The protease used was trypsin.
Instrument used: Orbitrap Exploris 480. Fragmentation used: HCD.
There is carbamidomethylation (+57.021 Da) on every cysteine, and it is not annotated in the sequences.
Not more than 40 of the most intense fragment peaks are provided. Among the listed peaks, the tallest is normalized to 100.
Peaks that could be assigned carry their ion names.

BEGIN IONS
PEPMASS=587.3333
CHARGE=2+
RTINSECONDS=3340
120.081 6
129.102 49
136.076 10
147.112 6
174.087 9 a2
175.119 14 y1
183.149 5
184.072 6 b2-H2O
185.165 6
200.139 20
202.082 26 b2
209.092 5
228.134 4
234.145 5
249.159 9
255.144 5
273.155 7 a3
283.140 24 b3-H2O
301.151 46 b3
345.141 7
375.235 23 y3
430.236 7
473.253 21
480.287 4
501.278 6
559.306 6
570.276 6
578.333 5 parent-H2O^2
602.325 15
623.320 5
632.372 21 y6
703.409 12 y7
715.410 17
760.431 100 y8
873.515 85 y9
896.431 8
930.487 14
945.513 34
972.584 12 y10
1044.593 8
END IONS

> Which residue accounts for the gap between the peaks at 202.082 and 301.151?
Here the gap is 99.069, a match for valine (V) with its residue mass of 99.068.

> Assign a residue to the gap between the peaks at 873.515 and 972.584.
The interval measures 99.069 and matches valine (V), residue mass 99.068.

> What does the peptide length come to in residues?
The peptide has 12 residues.

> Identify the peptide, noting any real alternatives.
NSVIGAGSIVTR (confidence 99%)
Probably co-isolated: AGTDILTATPGR [z=2] - 345.141 b4; 501.278 y5; 602.325 y6; 715.410 y7